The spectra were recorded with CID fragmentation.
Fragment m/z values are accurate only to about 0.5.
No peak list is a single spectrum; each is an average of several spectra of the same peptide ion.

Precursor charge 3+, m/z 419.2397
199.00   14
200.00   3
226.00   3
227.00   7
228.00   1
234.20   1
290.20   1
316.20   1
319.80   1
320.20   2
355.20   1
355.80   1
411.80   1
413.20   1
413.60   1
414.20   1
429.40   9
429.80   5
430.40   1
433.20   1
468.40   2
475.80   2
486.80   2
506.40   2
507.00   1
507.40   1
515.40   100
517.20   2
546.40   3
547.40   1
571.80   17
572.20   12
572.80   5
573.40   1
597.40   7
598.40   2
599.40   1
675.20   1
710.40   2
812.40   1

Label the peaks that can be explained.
{"a2": 199.00, "b2": 227.00, "y7(2+)": 429.40, "y4": 468.40, "y9-18(2+)": 506.40, "y9(2+)": 515.40, "b5": 546.40, "y10(2+)": 571.80, "y5": 597.40, "y5 iso1": 598.40}

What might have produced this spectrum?
IIGDFIEIHAK [99%]